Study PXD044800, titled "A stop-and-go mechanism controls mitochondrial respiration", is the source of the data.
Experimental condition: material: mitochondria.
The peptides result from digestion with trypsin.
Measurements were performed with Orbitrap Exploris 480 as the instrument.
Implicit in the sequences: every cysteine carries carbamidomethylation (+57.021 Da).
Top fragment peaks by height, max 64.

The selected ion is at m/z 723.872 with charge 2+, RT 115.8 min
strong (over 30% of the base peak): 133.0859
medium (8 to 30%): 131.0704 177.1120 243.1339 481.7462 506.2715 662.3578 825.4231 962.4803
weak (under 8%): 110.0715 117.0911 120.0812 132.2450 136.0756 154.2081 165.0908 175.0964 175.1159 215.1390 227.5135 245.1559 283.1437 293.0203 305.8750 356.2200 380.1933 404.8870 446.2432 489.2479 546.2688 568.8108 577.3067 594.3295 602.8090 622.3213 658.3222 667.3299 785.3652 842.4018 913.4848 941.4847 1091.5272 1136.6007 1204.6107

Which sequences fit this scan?
IELEHYGVPFSR, probability 99%

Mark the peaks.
[(175.1159, "y1"), (506.2715, "y4"), (662.3578, "y6"), (825.4231, "y7"), (962.4803, "y8"), (481.7462, "y8²⁺"), (1091.5272, "y9"), (546.2688, "y9²⁺"), (1204.6107, "y10"), (602.8090, "y10²⁺"), (667.3299, "y11²⁺"), (243.1339, "b2"), (356.2200, "b3"), (622.3213, "b5"), (842.4018, "b7"), (941.4847, "b8"), (489.2479, "y4-NH3"), (658.3222, "y11-H2O²⁺"), (215.1390, "a2"), (380.1933, "int(LEH)"), (110.0715, "imm(H)"), (120.0812, "imm(F)"), (136.0756, "imm(Y)")]

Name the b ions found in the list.
b2, b3, b5, b7 and b8.